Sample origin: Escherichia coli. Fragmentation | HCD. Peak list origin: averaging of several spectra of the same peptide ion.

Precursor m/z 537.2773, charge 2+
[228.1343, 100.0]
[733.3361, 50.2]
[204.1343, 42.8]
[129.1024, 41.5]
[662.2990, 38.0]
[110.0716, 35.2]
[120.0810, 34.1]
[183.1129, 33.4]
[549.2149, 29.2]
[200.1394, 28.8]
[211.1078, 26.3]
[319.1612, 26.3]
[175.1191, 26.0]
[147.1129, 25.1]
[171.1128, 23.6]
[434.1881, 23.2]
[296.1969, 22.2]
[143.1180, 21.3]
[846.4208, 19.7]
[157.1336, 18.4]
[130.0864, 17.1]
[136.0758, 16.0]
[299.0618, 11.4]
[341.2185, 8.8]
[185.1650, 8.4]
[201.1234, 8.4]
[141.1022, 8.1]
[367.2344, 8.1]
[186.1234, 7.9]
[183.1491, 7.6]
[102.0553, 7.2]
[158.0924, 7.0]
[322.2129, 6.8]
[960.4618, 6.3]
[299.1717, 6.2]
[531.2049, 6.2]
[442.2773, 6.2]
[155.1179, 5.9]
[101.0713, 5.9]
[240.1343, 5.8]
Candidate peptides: {"LNIALDDDGK": "99%"}
Elemental formula: C45H76N12O18 | Protein match: tRNA uridine(34) hydroxylase (trhO, P24188) | Residues the ladder does not order: none
Fragment ions: 147.1129 = y1; 204.1343 = y2; 319.1612 = y3; 434.1881 = y4; 549.2149 = y5; 662.2990 = y6; 733.3361 = y7; 846.4208 = y8; 960.4618 = y9; 228.1343 = b2; 341.2185 = b3; 129.1024 = y1-H2O; 130.0864 = y1-NH3; 186.1234 = y2-H2O; 531.2049 = y5-H2O; 211.1078 = b2-NH3; 200.1394 = a2; 299.1717 = internal NIA